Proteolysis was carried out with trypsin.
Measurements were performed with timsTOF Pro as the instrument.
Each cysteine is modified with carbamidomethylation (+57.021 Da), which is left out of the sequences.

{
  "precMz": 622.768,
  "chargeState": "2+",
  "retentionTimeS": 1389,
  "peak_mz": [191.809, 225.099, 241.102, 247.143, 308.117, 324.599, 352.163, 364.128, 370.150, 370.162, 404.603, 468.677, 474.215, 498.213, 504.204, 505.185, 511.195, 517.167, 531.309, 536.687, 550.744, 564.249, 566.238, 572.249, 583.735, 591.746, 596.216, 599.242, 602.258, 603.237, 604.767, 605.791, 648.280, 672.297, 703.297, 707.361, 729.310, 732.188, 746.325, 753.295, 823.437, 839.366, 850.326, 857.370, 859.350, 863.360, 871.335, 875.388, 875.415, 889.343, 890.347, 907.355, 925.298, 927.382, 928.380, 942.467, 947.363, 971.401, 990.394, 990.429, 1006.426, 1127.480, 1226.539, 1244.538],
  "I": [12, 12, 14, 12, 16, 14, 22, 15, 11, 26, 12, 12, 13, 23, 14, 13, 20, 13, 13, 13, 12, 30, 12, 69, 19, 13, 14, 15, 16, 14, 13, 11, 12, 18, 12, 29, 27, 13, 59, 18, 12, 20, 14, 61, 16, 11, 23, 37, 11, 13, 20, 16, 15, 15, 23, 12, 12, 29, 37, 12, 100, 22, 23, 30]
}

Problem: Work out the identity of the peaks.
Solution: y3-H2O (352.163) | b3 (370.150) | b4 (498.213) | y9++ (572.249) | b6-NH3 (729.310) | b6 (746.325) | b7-H2O (857.370) | b7 (875.388) | b8 (990.394) | y8 (1006.426) | precursor (1244.538)

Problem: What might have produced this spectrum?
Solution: THMQTFEDHV (0.99)

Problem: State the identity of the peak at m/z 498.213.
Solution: What appears at m/z 498.213 is b4, namely the first 4 residues (THMQ), charge 1+.

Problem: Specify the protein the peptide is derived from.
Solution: Ectonucleotide pyrophosphatase/phosphodiesterase family member 2 isoform X1 (enpp2l, A0A6P6LXC1, Carassius auratus), residues 857 to 866 (shared; other genes: 1).

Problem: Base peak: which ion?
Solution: Assignment for m/z 1006.426: y8, i.e. the last 8 residues (MQTFEDHV), charge 1+.